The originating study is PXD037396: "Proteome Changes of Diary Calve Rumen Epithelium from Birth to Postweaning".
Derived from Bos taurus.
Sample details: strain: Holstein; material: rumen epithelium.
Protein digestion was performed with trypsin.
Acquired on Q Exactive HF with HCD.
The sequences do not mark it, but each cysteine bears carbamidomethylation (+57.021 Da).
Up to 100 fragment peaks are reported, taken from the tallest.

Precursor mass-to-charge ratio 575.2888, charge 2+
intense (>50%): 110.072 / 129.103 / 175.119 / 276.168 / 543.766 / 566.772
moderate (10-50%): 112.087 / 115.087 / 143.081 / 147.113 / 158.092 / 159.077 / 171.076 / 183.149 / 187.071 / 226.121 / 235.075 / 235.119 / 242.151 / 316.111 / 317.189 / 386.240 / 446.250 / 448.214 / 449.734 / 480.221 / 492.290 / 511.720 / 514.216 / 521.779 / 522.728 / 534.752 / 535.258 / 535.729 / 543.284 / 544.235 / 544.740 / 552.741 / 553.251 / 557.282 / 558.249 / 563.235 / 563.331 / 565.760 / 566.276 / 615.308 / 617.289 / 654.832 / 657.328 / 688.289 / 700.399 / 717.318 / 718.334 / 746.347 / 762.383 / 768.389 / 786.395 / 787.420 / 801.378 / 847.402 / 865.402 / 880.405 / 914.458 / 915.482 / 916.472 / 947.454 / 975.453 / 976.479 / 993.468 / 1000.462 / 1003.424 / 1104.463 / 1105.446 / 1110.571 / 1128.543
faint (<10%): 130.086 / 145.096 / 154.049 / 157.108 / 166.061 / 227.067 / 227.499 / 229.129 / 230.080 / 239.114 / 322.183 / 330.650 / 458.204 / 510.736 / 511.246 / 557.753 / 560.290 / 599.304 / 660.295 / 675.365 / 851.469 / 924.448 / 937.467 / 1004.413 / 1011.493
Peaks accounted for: y1 175.119, y4 535.258, y8 993.468, b5 615.308, b6 746.347, b7 847.402, b8 975.453, y1-H2O 157.108, y1-NH3 158.092, b4-NH3++ 235.119, a8 947.454, precursor-H2O++ 566.276, precursor-NH3++ 566.772, imm. R-NH3 112.087
Peptide: RLSEEMTQR
Confidence: very high
Modified residues: none
Formula: C45H80N16O17S
Monoisotopic mass: 1148.5608 Da
Error: +1.9 ppm
Share of listed intensity explained: 21%
Backbone bonds with an ion: 5 of 8
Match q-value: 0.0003
Source protein: Vacuolar protein-sorting-associated protein 36 (VPS36, A5PK00)
Taxon: Bos taurus